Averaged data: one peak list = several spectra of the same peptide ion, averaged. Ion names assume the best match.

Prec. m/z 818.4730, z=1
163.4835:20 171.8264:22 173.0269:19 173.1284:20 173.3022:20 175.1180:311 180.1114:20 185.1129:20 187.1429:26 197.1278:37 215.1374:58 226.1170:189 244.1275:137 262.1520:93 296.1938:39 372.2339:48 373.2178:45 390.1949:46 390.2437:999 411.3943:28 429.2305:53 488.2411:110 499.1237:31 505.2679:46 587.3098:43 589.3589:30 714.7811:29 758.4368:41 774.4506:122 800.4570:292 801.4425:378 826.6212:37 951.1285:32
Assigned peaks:
- y1 +R, 175.1180
- y2 +S, 262.1520
- y3 +K, 390.2437
- y4 +D, 505.2679
- b2 +LT, 215.1374
- b4 +VD, 429.2305
- y3-H2O, 372.2339
- y4-NH3, 488.2411
- y5-NH3, 587.3098
- a2, 187.1429
- prec-H2O, 800.4570
- prec-NH3, 801.4425
- internal DK, 244.1275
Best candidate: LTVDKSR
Confidence in the match: 0.99
Molecular formula: C34H63N11O12
Calculated mass: 817.4658 Da
Share of listed intensity explained: 75%

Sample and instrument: The peptide ions were fragmented by HCD.